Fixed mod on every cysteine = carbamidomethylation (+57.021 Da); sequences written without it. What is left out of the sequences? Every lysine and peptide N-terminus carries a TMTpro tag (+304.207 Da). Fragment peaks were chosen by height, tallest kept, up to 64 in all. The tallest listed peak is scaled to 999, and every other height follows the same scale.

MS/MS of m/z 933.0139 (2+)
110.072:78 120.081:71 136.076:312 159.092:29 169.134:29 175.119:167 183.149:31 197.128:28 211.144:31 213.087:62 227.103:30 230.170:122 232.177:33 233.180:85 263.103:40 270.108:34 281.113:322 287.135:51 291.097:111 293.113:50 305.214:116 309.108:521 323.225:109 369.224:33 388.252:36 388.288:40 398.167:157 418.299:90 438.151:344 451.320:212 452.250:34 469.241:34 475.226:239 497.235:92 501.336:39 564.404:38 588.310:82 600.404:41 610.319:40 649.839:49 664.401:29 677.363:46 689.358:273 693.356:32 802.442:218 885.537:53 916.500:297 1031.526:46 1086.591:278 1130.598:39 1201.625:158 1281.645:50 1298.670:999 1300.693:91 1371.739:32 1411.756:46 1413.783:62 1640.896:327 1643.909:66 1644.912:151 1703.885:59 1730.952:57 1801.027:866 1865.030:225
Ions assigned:
- y1, 175.119
- y8, 916.500
- y9, 1031.526
- y10, 1130.598
- y11, 1201.625
- y12, 1300.693
- y13, 1413.783
- b1, 452.250
- b3, 664.401
- b2-CH4SO, 501.336
- b3-CH4SO, 600.404
- b6-CH4SO, 885.537
- prec, 1865.030
- imm(W), 159.092
- tag ion, 305.214
Top hit: M(ox)LVAVDGINTLWGR (90%)
Modifications: oxidation on M1
Mass error: -3.7 ppm
Cleavages seen: 7 of 13
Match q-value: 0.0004
Source protein: Small ribosomal subunit protein mS29 (DAP3, A0A9F2WIA2)
Residues: 255-268
Organism: Python bivittatus
Precursor neutral mass: 1864.013 Da

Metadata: Species sampled: Python bivittatus. Conditions of this sample: material: heart ventricle tissue; mixed: pooled feeding timepoints (TMT multiplex). Enzyme: trypsin. Source instrument: Q Exactive HF-X. Fragments with a clear isotope pattern were recalculated as singly charged ions.